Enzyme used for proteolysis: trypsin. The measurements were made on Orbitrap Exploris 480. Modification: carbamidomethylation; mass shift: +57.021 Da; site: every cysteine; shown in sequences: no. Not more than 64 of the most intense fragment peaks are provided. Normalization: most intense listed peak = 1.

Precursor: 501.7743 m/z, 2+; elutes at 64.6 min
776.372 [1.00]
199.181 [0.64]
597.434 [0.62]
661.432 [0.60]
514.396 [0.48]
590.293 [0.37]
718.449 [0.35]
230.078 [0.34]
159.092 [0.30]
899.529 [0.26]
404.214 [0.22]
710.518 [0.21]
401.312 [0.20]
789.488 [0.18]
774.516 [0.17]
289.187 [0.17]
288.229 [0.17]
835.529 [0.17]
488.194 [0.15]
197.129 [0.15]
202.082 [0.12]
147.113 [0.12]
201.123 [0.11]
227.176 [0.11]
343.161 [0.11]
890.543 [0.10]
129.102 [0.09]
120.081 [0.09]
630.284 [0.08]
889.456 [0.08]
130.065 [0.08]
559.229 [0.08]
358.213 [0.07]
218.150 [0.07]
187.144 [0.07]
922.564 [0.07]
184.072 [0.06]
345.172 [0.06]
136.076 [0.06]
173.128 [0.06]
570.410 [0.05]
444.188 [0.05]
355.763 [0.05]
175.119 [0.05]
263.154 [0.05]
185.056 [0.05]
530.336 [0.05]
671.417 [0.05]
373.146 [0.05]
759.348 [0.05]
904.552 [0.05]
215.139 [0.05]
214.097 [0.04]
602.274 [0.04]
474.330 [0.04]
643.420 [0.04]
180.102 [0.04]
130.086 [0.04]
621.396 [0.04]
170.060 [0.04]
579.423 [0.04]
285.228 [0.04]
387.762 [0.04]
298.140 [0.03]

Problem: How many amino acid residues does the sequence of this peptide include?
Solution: 8 amino acid residues.

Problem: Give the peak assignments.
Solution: y1 (147.113); y2 (218.150); y3 (289.187); y4 (404.214); y5 (590.293); y6 (776.372); y7 (889.456); b2 (227.176); y1-H2O (129.102); y1-NH3 (130.086); y2-NH3 (201.123); y6-NH3 (759.348); a2 (199.181); WDAA internal (444.188); WWD internal (488.194); WWDA internal (559.229); Imm-W (159.092)

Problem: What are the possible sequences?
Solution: LIWWDAAK
Posterior probability: 99%

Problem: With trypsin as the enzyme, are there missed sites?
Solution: There are none.

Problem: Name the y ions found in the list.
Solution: y1, y2, y3, y4, y5, y6 and y7.

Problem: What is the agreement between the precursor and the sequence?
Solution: Error +0.6 ppm vs. calculated m/z 501.7740.